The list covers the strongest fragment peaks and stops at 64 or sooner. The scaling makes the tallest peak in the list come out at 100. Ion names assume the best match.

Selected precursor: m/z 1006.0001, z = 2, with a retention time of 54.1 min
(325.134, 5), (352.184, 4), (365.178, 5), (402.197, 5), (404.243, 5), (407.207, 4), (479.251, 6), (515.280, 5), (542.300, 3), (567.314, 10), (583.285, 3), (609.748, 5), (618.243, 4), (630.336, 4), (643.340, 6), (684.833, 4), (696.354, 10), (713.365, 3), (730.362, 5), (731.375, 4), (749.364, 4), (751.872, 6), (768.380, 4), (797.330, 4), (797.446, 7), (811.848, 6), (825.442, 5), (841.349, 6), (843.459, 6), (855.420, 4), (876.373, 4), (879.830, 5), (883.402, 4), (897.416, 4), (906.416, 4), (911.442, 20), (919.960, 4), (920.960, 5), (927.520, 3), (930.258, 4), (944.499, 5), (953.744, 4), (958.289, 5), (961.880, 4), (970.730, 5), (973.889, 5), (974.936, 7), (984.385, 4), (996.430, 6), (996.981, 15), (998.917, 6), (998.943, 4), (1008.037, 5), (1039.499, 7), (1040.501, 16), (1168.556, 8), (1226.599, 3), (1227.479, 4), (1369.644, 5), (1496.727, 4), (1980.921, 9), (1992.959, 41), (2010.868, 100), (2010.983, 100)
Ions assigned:
y4: 404.243
y5 +Y: 567.314
y6 +E: 696.354
y9 +GSA: 911.442
y10 +Q: 1039.499
y11 +E: 1168.556
y13++ +SL: 684.833
y14 +Q: 1496.727
y17++ +QTL: 919.960
b4: 402.197
b5 +L: 515.280
b6 +Q: 643.340
b7 +S: 730.362
b8 +L: 843.459
b8-H2O: 825.442
b12-H2O: 1226.599
prec-H2O++: 996.981
prec: 2010.983
Proposed peptide: TAQTLQSLEQGSAEYGVTK, 0.99
Modifications: none | Formula: C85H139N23O33 | Theoretical neutral mass: 2009.9906 Da | Matched intensity: 38% | Cleavages seen: 11 of 18 | Order not fixed by the main ion series: T1-A2, Q3-T4, G11-A13, G16-K19

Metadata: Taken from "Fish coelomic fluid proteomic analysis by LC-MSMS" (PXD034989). Proteins were cut into peptides with trypsin. Acquired on timsTOF Pro.